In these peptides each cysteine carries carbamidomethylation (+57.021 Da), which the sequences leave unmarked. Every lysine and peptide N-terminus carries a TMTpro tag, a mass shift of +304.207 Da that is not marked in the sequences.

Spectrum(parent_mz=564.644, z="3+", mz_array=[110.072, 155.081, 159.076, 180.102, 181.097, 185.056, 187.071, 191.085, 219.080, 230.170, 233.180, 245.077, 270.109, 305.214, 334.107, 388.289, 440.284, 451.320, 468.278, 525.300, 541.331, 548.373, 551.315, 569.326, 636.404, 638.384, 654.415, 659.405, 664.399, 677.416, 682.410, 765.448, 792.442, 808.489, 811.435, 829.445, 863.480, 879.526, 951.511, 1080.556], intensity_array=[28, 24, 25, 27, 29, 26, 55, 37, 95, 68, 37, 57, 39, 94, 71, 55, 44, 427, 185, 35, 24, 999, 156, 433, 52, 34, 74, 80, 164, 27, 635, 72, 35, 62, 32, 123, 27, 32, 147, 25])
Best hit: YTLM(ox)ADEPK
Reliability: firm, 99%
Formula: C63[13C]14H124N12[15N]4O23S | Backbone bonds with an ion: 8 of 8 | Protein's organism: Python bivittatus
Ion assignments:
ion	m/z
int. AD-28	159.076
int. AD	187.071
int. M(ox)A-28	191.085
int. M(ox)A	219.080
int. DE	245.077
tag ion	305.214
int. M(ox)AD	334.107
a1	440.284
y1	451.320
b1	468.278
a2	541.331
y2	548.373
b2-18	551.315
b2	569.326
a3	654.415
y3-18	659.405
b3-18	664.399
y3	677.416
b3	682.410
b4-64	765.448
y4	792.442
b4-18	811.435
b4	829.445
y5	863.480
b6-64	951.511
b7-64	1080.556

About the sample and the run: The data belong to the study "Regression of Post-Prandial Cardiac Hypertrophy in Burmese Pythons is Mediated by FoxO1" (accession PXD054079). The sample derives from Python bivittatus. Sample conditions: material: heart ventricle tissue; mixed: pooled feeding timepoints (TMT multiplex). Cleaved with trypsin. Instrument for these spectra: Q Exactive HF-X. Processing: isotope clusters collapsed and converted to charge 1; other peaks left as measured.